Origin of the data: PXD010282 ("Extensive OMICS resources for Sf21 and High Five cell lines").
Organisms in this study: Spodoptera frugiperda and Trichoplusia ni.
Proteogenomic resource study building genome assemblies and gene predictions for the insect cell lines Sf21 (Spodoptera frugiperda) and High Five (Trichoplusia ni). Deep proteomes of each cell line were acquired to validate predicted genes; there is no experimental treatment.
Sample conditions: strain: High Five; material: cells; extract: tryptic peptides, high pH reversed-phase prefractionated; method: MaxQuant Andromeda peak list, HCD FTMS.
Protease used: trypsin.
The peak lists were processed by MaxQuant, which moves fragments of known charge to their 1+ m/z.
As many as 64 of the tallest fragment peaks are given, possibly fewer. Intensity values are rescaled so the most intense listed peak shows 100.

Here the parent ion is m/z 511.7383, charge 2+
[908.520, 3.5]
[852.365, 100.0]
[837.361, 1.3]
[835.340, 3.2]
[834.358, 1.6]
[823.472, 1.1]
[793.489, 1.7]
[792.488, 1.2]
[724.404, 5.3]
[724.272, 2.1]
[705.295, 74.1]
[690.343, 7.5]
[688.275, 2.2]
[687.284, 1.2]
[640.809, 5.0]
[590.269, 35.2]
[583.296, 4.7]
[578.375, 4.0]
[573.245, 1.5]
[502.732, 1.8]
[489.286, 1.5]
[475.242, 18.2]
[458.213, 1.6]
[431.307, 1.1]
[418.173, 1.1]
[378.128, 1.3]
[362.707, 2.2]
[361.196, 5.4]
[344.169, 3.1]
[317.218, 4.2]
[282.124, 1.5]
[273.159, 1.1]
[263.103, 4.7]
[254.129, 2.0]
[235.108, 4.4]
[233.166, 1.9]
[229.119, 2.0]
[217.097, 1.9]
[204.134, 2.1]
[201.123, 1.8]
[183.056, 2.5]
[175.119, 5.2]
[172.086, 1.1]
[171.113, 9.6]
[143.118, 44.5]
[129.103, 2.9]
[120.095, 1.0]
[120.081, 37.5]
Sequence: GLFDDNWR (99%)
Molecular formula: C46H63N13O14
Precursor mass error: +0.3 ppm
Explained intensity: 84%
Backbone bonds with an ion: 6 of 7
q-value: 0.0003
Neutral mass: 1021.462 Da
Fragment ions: 120.081 is imm(F); 143.118 is a2; 171.113 is b2; 175.119 is y1; 235.108 is internal-FD-CO; 263.103 is internal-FD; 344.169 is y2-NH3; 361.196 is y2; 378.128 is internal-FDD; 418.173 is y6-NH3 2+; 458.213 is y3-NH3; 475.242 is y3; 502.732 is prec-H2O 2+; 573.245 is y4-NH3; 590.269 is y4; 687.284 is y5-H2O; 688.275 is y5-NH3; 705.295 is y5; 834.358 is y6-H2O; 835.340 is y6-NH3; 852.365 is y6